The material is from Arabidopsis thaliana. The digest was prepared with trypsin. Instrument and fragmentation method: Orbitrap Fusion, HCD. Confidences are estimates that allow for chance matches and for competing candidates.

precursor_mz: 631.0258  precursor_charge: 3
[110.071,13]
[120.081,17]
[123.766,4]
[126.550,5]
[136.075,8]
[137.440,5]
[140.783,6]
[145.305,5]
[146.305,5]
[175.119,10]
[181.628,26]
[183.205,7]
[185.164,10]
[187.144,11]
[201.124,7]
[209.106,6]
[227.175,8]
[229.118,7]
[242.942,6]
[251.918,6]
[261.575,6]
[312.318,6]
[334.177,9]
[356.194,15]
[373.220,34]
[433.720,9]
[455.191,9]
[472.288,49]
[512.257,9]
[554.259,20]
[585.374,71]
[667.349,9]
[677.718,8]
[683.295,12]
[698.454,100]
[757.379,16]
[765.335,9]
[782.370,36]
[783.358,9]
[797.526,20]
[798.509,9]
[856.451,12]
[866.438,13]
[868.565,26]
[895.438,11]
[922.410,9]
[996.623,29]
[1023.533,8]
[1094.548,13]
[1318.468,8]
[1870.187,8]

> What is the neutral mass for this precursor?
1890.056 Da, where the mass equals 3 times (m/z − 1.00728).

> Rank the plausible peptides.
IDPENNVIQAVILVPTR
Match confidence: near certain, 99%
Competing matches: none

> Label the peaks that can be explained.
175.12 is y1, 201.12 is a2, 227.18 is IL internal, 229.12 is b2, 356.19 is y3-NH3, 373.22 is y3, 455.19 is PENN internal, 472.29 is y4, 554.26 is PENNV internal, 585.37 is y5, 683.30 is b6, 698.45 is y6, 765.34 is b7-NH3, 782.37 is b7, 797.53 is y7, 868.57 is y8, 996.62 is y9, 1094.55 is b10

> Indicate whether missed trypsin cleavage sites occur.
Zero.